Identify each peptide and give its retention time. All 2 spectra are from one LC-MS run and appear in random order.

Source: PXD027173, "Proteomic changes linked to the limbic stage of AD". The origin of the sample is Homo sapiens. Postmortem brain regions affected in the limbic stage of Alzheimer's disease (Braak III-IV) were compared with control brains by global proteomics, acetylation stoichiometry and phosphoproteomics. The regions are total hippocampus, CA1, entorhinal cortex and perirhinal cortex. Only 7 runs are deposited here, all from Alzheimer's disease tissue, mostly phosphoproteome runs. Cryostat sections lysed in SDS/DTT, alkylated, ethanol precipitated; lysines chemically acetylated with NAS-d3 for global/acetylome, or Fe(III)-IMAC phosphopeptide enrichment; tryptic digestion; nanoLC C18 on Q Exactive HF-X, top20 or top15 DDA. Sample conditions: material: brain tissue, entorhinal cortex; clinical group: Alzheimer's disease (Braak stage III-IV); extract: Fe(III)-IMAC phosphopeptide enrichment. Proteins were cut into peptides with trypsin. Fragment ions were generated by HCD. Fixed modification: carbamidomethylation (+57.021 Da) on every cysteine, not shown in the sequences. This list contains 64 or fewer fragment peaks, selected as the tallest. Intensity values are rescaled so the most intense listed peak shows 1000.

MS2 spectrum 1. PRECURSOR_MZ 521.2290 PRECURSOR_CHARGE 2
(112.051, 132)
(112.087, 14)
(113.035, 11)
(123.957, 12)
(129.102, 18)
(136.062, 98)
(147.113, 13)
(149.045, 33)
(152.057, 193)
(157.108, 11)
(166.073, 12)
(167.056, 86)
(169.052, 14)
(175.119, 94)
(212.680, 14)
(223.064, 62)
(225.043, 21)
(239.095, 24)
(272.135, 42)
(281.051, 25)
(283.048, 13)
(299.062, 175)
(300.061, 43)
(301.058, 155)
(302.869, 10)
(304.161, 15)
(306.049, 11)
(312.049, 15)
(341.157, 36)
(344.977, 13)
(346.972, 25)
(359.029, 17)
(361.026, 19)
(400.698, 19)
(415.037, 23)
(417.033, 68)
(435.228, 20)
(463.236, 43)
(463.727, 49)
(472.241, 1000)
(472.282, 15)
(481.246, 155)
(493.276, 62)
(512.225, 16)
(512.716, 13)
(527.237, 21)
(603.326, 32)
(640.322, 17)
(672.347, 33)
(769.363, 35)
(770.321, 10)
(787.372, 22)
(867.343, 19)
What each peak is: 175.119 [y_1], 304.161 [y_2], 603.326 [y_4], 770.321 [y_5], 272.135 [b_2], 867.343 [b_6], 157.108 [y_1-H2O], 672.347 [y_5-H3PO4], 787.372 [y_6-H3PO4], 341.157 [b_3-H3PO4], 527.237 [b_4-H3PO4], 640.322 [b_5-H3PO4], 769.363 [b_6-H3PO4], 472.241 [precursor-H3PO4(2+)], 512.225 [precursor-H2O(2+)], 512.716 [precursor-NH3(2+)], 112.087 [Imm-R-NH3]
Candidates, best first:
- RDS[Phospho]WIER	99%
Retention time: 43.5 min

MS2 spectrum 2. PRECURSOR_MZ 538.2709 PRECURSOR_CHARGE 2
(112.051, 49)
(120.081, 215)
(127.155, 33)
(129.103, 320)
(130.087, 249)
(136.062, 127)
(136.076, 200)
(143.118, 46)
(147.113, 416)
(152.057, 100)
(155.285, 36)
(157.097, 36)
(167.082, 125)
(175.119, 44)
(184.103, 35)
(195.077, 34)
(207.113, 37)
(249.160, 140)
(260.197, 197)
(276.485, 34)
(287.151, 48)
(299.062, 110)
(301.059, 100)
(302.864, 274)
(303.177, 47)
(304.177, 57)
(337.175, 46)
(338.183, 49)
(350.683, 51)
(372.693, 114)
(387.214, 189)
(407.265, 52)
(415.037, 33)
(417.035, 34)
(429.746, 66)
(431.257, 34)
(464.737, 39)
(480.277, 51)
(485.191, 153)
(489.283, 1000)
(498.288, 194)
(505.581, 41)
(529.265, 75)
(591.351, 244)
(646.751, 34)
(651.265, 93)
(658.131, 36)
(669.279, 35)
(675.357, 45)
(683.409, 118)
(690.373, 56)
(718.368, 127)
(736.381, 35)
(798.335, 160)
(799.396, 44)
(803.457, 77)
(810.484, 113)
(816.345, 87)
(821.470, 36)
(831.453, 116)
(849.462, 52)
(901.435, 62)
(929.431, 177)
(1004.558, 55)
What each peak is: 147.113 [y_1], 260.197 [y_2], 407.265 [y_3], 591.351 [y_5], 464.737 [y_7(2+)], 304.177 [b_2], 485.191 [b_3], 669.279 [b_5], 816.345 [b_6], 929.431 [b_7], 129.103 [y_1-H2O], 130.087 [y_1-NH3], 287.151 [b_2-NH3], 387.214 [b_3-H3PO4], 651.265 [b_5-H2O], 718.368 [b_6-H3PO4], 798.335 [b_6-H2O], 831.453 [b_7-H3PO4], 901.435 [a_7], 489.283 [precursor-H3PO4(2+)], 529.265 [precursor-H2O(2+)], 120.081 [Imm-F]
Candidates, best first:
- FRT[Phospho]PSFLK	99%
Retention time: 82.1 min